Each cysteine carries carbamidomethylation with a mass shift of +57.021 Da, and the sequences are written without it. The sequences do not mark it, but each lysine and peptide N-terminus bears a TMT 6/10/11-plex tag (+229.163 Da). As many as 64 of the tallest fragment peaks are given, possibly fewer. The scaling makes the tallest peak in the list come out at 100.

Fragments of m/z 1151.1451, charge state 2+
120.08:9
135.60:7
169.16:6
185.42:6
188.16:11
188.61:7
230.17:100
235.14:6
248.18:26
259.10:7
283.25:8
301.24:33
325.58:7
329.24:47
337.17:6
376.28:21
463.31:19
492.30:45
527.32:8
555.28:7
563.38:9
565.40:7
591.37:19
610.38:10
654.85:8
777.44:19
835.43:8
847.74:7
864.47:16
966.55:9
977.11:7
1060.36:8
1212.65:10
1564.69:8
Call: VYVADSLISSAGEGLFSK (0.99)
Elemental formula: C99[13C]8H171N21[15N]2O32 | Monoisotopic mass: 2300.2670 Da | Mass error: +3.8 ppm | Share of listed intensity explained: 67% | Taxon: Mus musculus | Precursor neutral mass: 2300.276 Da | Order not fixed by the main ion series: A4-D5, L7-A11, G12-L15
Ion assignments:
120.08	imm(F)
230.17	cleaved tag
301.24	a1
329.24	b1
376.28	y1
463.31	y2
492.30	b2
563.38	a3
591.37	b3
610.38	y3
777.44	b5
864.47	b6
966.55	y7

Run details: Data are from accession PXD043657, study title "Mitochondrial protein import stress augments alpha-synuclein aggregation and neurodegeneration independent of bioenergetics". Organism(s): Mus musculus. Sample conditions: material: spinal cord, Triton X-100 insoluble fraction; extract: 0.5% Triton X-100 insoluble fraction. Protease used: trypsin. Mass spectrometer: Orbitrap Fusion Lumos.